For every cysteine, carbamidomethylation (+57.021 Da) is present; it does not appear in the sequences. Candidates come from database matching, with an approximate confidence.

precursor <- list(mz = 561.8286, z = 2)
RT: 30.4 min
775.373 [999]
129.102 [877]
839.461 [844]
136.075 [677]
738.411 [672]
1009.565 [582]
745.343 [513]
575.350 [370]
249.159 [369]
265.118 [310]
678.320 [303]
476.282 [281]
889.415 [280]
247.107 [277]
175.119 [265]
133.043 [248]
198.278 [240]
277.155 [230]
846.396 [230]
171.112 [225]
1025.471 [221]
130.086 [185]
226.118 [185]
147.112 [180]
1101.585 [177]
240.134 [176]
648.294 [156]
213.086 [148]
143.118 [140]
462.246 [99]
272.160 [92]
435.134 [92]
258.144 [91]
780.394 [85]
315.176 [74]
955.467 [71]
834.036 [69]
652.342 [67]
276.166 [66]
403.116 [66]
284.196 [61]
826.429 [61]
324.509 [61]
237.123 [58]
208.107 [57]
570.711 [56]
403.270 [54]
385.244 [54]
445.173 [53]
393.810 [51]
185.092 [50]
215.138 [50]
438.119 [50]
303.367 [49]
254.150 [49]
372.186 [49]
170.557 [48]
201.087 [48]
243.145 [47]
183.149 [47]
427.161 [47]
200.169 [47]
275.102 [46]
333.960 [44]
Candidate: IGLTYVSNKK
Reliability: 99%
Mods: none
Calculated monoisotopic mass: 1121.6445 Da
Mass error: -1.6 ppm
Matched intensity: 42%
Cleavages seen: 7 of 9
Measured neutral mass: 1121.643 Da
Order taken from the database: S7-K9
Explained peaks: 147.112 y1; 476.282 y4; 575.350 y5; 738.411 y6; 839.461 y7; 1009.565 y9; 171.112 b2; 284.196 b3; 385.244 b4; 129.102 y1-18; 130.086 y1-17; 143.118 a2; 254.150 internal-GLT-18; 272.160 internal-GLT; 136.075 immonium Y
Further peaks fit a co-eluting peptide: EYCTNKNPDTWTR [z=3] - 175.119 y1; 276.166 y2; 462.246 y3; 678.320 y5; 775.373 y6; 889.415 y7

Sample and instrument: Derived from Schistosoma mansoni. Dissected worm fragments were sonicated, denatured with RapiGest, reduced, alkylated and trypsin-digested; 700 ng of peptides per run were separated over a 90 min gradient on a Q Exactive HF in positive mode with Top16 DDA. Sample conditions: material: esophageal fragment of adult worm; time: adult, 45 days after mouse infection. The peptides come from proteins digested with trypsin. Measured on Q Exactive HF.